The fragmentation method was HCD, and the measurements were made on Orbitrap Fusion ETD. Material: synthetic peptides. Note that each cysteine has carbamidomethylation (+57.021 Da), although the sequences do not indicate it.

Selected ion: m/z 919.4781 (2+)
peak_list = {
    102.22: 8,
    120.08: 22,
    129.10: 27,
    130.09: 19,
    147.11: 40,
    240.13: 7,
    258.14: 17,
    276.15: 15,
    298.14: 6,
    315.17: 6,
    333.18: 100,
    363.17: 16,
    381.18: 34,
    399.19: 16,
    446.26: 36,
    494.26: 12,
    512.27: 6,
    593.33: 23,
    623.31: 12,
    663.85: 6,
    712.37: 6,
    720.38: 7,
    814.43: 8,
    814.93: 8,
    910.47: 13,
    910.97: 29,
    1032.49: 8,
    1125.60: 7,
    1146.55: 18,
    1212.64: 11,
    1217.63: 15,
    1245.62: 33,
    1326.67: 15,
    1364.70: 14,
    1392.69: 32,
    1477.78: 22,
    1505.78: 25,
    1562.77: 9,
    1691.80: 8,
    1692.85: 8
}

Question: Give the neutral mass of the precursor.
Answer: Using (m/z − 1.00728) × 2, the mass is 1836.942 Da.

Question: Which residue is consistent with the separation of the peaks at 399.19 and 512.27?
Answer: Difference 113.08, in line with leucine or isoleucine (L/I) (residue mass 113.08).

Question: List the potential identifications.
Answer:
#1 (-17.03)-QVSTLNSYRNVFIGEK, probability 99%

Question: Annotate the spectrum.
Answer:
- F immonium, 120.08
- y_1-H2O, 129.10
- y_1-NH3, 130.09
- y_1, 147.11
- y_2-H2O, 258.14
- y_2, 276.15
- b_3, 298.14
- y_3-H2O, 315.17
- y_3, 333.18
- b_4-H2O, 381.18
- b_4, 399.19
- y_4, 446.26
- b_5-H2O, 494.26
- b_5, 512.27
- y_5, 593.33
- b_11²⁺, 623.31
- y_11²⁺, 663.85
- y_12²⁺, 720.38
- y_14²⁺, 814.43
- y_14²⁺ isotope, 814.93
- p-H2O²⁺, 910.47
- p-NH3²⁺, 910.97
- y_9, 1125.60
- b_10, 1146.55
- y_10, 1212.64
- a_11, 1217.63
- b_11, 1245.62
- y_11, 1326.67
- a_12, 1364.70
- b_12, 1392.69
- a_13, 1477.78
- b_13, 1505.78